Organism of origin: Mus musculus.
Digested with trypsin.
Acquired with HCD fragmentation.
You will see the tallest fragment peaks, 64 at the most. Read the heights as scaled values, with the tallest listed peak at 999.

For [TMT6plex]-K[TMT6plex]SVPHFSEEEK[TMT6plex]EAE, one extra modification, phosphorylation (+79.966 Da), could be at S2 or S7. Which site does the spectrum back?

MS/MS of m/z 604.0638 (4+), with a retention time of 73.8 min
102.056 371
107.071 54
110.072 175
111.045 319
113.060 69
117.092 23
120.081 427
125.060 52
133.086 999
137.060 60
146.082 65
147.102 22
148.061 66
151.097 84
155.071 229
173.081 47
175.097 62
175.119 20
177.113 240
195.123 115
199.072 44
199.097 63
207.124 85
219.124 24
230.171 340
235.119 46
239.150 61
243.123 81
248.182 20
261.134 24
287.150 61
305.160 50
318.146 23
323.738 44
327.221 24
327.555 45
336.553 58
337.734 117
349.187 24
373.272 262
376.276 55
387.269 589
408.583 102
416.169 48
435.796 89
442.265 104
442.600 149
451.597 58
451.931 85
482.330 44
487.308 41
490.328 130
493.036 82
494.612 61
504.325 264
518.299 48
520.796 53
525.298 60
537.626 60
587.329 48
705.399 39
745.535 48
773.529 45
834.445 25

[TMT6plex]-K[TMT6plex]SVPHFS[Phospho]EEEK[TMT6plex]EAE, with S7 as the site. Ion(s) b2²⁺ at 337.734, b3²⁺ at 387.269 and b5²⁺ at 504.325: match for S7, no match for S2.

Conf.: 0.99
Identified fragments:
148.061 y1
705.399 y4
834.445 y5
337.734 b2²⁺
773.529 b3
387.269 b3²⁺
435.796 b4²⁺
504.325 b5²⁺
336.553 b5³⁺
745.535 a3
102.056 imm. E
110.072 imm. H
120.081 imm. F
230.171 whole tag